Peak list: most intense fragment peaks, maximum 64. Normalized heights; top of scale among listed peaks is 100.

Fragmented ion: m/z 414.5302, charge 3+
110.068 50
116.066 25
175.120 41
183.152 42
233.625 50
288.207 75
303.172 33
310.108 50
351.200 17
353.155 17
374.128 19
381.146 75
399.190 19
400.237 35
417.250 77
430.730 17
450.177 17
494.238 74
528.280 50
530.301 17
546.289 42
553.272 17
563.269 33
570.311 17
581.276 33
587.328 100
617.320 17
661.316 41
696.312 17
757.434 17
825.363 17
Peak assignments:
ion	m/z
y1 +R	175.120
y2 +I	288.207
y3 +E	417.250
y4 +E	546.289
y5 +D	661.316
b3 +DGH	310.108
b4 +A	381.146
b5 +L	494.238
b6 +S	581.276
y4-18	528.280
a6	553.272
Sequence: DGHALSDEEIR
Posterior probability: 99%
Alternative assignments: none close
Molecular formula: C50H80N16O21
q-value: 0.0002
Residues the ladder does not order: D1-H3

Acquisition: The digest was prepared with trypsin. The mass spectrometer used for acquisition was TripleTOF 5600.